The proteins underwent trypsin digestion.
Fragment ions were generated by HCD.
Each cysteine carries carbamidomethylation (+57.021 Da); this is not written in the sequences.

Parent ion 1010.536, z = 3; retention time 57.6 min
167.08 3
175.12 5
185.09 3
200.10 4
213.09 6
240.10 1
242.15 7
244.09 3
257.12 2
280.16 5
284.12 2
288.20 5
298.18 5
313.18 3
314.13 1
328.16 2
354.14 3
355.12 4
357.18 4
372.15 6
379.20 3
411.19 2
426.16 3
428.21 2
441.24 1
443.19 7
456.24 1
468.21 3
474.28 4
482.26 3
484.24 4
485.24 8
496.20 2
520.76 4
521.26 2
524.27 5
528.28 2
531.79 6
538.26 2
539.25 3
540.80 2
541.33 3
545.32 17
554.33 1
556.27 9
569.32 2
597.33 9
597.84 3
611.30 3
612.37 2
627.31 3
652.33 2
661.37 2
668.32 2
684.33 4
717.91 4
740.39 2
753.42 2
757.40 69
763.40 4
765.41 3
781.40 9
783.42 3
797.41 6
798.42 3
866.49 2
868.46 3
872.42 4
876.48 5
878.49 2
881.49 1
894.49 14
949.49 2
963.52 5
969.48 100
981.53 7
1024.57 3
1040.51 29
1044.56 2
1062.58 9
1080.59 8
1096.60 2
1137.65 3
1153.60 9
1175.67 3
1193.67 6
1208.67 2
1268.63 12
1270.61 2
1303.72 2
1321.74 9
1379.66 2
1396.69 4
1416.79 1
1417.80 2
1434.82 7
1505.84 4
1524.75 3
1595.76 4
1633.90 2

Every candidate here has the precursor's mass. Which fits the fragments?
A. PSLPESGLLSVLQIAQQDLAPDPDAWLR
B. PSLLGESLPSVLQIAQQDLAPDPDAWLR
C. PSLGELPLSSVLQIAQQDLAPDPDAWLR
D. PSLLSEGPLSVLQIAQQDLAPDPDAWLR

Option A, PSLPESGLLSVLQIAQQDLAPDPDAWLR.

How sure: near certain
Peak assignments: b2-H2O 167.08, y1 175.12, b2 185.09, AQ internal 200.10, PD internal 213.09, LQ internal 242.15, QD internal 244.09, QQ internal 257.12, b3-H2O 280.16, APD internal 284.12, y2 288.20, b3 298.18, QIA internal 313.18, PES internal 314.13, AQQ internal 328.16, QDL internal 357.18, QQD internal 372.15, y6 2+ 379.20, QDLA internal 428.21, QIAQ internal 441.24, AQQD internal 443.19, y3 474.28, PESGL internal 484.24, y8 2+ 485.24, PDPDA internal 496.20, y9 2+ 520.76, b5 524.27, y4 545.32, b6 611.30, b7 668.32, y6 757.40, b8-H2O 763.40, b8 781.40, a9 866.49, y7 872.42, b9-H2O 876.48, b9 894.49, b10-H2O 963.52, y8 969.48, b10 981.53, y9 1040.51, b11-H2O 1062.58, b11 1080.59, y10 1153.60, b12-H2O 1175.67, b12 1193.67, y11 1268.63, b13-H2O 1303.72, b13 1321.74, y12-NH3 1379.66, y12 1396.69, b14-H2O 1416.79, b14-NH3 1417.80, b14 1434.82, b15 1505.84, y13 1524.75, y14 1595.76, b16 1633.90